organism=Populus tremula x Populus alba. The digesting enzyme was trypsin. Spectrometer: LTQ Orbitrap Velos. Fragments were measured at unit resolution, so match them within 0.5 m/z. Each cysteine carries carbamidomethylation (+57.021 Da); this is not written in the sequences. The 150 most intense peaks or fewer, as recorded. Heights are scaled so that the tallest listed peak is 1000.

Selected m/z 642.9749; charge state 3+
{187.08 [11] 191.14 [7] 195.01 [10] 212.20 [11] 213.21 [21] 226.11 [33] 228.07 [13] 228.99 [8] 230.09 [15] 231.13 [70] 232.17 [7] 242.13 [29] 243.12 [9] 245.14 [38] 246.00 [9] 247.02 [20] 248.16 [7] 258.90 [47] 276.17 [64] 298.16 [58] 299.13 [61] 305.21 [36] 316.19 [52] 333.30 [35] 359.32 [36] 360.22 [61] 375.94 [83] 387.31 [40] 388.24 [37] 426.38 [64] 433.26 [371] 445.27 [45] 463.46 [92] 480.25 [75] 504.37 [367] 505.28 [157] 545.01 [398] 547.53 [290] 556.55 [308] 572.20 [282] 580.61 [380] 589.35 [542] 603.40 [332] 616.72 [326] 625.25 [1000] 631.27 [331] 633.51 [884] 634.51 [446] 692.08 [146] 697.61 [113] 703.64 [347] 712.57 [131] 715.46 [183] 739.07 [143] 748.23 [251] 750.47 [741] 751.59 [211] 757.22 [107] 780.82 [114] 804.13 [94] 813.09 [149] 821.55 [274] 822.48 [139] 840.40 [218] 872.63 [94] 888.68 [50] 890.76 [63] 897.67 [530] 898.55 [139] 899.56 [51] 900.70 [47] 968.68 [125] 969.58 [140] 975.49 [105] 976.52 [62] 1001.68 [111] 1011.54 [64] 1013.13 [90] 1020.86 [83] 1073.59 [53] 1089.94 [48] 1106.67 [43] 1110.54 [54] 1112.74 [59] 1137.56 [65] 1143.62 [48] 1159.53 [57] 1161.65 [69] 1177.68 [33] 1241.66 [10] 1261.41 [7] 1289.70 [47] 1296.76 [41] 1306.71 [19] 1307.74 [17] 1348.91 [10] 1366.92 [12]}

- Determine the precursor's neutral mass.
  Taking the proton mass 1.00728 off the m/z and then multiplying by 3 gives 1925.903 Da.

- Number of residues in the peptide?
  18 residues long.

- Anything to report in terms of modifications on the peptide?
  Yes; oxidation on M2.

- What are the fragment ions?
  305.21 -> y3+ +TGK, 433.26 -> y5+ +GA, 504.37 -> y6+ +A, 603.40 -> y7+ +V, 750.47 -> y8+ +F, 821.55 -> y9+ +A, 1177.68 -> y12+ +ENL, 1106.67 -> b9+, 712.57 -> b12++ +AFV, 748.23 -> b13++ +A, 359.32 -> y4-NH3+, 975.49 -> b8-H2O+, 1159.53 -> b10-H2O+, 739.07 -> b13-H2O++, 375.94 -> b6++ or y8++, 589.35 -> y12++ or b10++, 505.28 -> y6+ M+1, 751.59 -> y8+ M+1, 822.48 -> y9+ M+1

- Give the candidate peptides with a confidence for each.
  - EM[+15.9949]ETKDENLAFVAGATGK	0.99

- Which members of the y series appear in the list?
  y3, y5, y6, y7, y8, y9 and y12.